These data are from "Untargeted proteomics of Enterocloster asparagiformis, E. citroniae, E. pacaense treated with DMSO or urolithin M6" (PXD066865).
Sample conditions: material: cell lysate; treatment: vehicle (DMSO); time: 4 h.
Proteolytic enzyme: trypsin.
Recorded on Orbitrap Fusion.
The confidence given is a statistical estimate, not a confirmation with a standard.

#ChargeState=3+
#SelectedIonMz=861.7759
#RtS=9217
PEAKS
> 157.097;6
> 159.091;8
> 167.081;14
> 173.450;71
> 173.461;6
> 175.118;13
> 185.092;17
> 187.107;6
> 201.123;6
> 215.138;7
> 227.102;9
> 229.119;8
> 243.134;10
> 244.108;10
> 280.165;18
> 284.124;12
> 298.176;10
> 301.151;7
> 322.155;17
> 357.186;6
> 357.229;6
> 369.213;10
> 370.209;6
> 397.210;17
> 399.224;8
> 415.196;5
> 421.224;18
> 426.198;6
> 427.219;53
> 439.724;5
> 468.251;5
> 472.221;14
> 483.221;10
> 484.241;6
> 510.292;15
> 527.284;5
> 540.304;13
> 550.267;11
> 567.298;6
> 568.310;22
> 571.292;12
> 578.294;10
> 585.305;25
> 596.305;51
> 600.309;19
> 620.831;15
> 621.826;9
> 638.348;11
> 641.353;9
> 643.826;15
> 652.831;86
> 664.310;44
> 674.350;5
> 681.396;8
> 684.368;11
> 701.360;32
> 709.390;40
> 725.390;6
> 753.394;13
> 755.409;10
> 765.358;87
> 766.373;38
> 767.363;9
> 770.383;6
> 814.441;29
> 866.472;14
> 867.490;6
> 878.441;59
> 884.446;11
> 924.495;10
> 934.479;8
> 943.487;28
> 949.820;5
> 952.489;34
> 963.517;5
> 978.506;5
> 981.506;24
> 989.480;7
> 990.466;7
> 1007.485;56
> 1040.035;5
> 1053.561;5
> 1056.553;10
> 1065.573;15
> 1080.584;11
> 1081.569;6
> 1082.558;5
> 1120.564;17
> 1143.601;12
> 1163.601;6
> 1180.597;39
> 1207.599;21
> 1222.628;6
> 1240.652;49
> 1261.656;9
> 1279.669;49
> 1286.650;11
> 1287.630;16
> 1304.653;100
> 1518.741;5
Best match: AGAPEGIIGWIDVPSLELTNEVM(ox)R
Estimated confidence: 0.99
Chemical formula: C114H183N29O37S
Monoisotopic mass: 2582.3050 Da
Share of listed intensity explained: 76%
Bonds covered: 18 of 23
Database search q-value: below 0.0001
Observed mass: 2582.306 Da
Stretches of unproven order: A1-E5, G9-W10
Peak assignments:
ion	m/z
internal-PS-28	157.097
immonium W	159.091
internal-PS-18	167.081
y1	175.118
internal-PS	185.092
internal-SL	201.123
internal-LT	215.138
internal-PE	227.102
internal-ID	229.119
internal-LE	243.134
internal-GW	244.108
internal-PSL-18	280.165
internal-PEG	284.124
internal-PSL	298.176
y2	322.155
internal-PEGI	397.210
internal-WID	415.196
y3	421.224
b5	426.198
internal-PSLE	427.219
y7(2+)	439.724
internal-GWID	472.221
b6	483.221
internal-PEGII	510.292
internal-PSLEL	540.304
y4	550.267
a7	568.310
b7-18	578.294
b7	596.305
y5-64	600.309
y11-64(2+)	620.831
internal-PSLELT	641.353
y11-18(2+)	643.826
y11(2+)	652.831
y5	664.310
a8	681.396
y6-64	701.360
b8	709.390
y6	765.358
y7-64	814.441
y7	878.441
a10	924.495
b10-18	934.479
y8-64	943.487
b10	952.489
y8-18	989.480
y8-17	990.466
y8	1007.485
b11	1065.573
y9	1120.564
y10-64	1143.601
b12	1180.597
y10	1207.599
y11-64	1240.652
b13-18	1261.656
b13	1279.669
y11-18	1286.650
y11-17	1287.630
y11	1304.653
y13	1518.741